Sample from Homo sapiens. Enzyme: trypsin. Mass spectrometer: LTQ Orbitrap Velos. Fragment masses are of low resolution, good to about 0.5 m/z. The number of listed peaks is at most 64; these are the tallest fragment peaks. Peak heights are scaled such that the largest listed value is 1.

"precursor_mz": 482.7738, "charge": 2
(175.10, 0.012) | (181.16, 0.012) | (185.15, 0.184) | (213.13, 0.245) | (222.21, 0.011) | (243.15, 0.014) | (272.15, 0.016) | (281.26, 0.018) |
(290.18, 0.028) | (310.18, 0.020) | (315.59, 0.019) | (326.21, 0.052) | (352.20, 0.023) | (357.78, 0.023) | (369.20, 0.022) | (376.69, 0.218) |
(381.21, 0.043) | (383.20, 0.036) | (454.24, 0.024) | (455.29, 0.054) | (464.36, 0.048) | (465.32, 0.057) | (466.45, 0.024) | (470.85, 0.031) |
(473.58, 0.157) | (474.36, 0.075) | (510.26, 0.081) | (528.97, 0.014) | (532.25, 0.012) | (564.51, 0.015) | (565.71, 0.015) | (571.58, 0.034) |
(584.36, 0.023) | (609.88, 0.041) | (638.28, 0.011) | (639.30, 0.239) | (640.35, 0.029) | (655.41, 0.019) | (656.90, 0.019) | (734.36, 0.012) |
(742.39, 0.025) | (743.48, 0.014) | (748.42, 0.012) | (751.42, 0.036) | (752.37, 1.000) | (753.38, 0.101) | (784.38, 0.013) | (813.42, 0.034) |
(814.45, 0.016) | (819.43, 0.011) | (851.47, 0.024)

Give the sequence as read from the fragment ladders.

Charge 2+ and m/z 482.7738 put the neutral mass of the precursor at 963.533 Da.

y ladder, read from the C-terminal end, beginning with water plus a proton (19.018):
y 181.16: +162.14 = a stretch that the mass alone does not identify
y 310.18: +129.02 = E
y 381.21: +71.03 = A
y 510.26: +129.05 = E
y 639.30: +129.04 = E
y 752.37: +113.07 = L/I
y 851.47: +99.10 = V
Taking the last y ion from MH+ leaves 113.07 = L/I

Beginning at a proton (1.007), read the b ions from the N-terminus:
b2 213.13: +212.12 = tentatively D + P, or L/I + V, order unknown
b3 326.21: +113.08 = L/I
b4 455.29: +129.08 = E
b5 584.36: +129.07 = E
b7 784.38: +200.02 = tentatively A + E, or L/I + S, or T + V, order unknown
MH+ less water exceeds the last b ion by 162.15, corresponding to a stretch that the mass alone does not identify

Together the steps give LVLEEAE{162.14}, with each open stretch written as its mass. Read L as L or I.

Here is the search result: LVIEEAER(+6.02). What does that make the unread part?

162.14 Da is R(+6.02), whose residues add up to 162.121.
Total: 963.533 Da calculated, 963.533 Da from the precursor.

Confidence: almost certain
Peaks accounted for:
y1	181.16
y2	310.18
y3	381.21
y4	510.26
y5	639.30
y6	752.37
y6^2+	376.69
y7	851.47
b2	213.13
b3	326.21
b4	455.29
b5	584.36
b7	784.38
a2	185.15
precursor-H2O^2+	473.58
y5 isotope	640.35
y6 isotope	753.38